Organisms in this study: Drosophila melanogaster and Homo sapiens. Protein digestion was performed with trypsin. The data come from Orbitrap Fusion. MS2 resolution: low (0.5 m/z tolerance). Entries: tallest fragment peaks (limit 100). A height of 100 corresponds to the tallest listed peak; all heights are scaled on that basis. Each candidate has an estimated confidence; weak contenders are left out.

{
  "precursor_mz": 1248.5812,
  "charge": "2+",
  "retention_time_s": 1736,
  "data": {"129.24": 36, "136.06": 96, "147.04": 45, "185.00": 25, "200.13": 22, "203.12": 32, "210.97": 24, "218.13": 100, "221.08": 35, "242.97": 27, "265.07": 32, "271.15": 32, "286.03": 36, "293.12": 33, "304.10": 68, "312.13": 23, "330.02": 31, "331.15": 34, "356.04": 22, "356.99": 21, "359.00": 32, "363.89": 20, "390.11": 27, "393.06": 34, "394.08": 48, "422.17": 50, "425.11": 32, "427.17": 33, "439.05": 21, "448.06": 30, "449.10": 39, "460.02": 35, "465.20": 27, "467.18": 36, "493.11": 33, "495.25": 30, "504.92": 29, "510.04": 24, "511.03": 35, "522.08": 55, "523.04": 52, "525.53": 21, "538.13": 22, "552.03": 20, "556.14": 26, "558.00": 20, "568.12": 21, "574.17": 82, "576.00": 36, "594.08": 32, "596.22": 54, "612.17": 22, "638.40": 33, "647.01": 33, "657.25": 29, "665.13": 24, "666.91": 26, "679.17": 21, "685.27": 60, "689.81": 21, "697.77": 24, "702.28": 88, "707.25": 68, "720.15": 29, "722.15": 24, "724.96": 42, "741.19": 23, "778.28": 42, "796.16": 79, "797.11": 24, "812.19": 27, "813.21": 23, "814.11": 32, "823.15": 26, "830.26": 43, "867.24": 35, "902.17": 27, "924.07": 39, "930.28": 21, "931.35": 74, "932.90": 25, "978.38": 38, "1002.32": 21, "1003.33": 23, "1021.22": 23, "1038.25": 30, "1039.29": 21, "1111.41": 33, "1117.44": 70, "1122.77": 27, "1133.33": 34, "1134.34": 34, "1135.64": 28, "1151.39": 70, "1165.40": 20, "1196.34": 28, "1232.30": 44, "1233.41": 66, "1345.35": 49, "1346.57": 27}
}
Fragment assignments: 147.04 [y1 +K]; 218.13 [y2 +A]; 331.15 [y3 +I]; 460.02 [y4 +E]; 574.17 [y5 +N]; 702.28 [y6 +Q]; 830.26 [y7 +Q]; 931.35 [y8 +T]; 1002.32 [y9 +A]; 1117.44 [y10 +D]; 1232.30 [y11 +D]; 1345.35 [y12 +I]; 203.12 [b2 +AM]; 304.10 [b3 +T]; 467.18 [b4 +Y]; 596.22 [b5 +E]; 724.96 [b6 +E]; 796.16 [b7 +A]; 924.07 [b8 +Q]; 1038.25 [b9 +N]; 1151.39 [b10 +I]; 200.13 [y2-H2O]; 556.14 [y5-H2O]; 185.00 [b2-H2O]; 286.03 [b3-H2O]; 449.10 [b4-H2O]; 1021.22 [b9-NH3]; 1133.33 [b10-H2O]; 439.05 [a4]; 568.12 [a5]; 136.06 [imm(Y)]; 797.11 [b7 13C]; 1039.29 [b9 13C]
Peptide matches:
1. AMTYEEAQNIIDDATQQNEIAK, probability 99%
Modified residues: none
Formula: C104H166N28O41S
Calculated mass: 2495.1486 Da
Matched intensity: 42%
Bonds covered: 20 of 21
Precursor neutral mass: 2495.148 Da
Order not shown by the fragments: A1-M2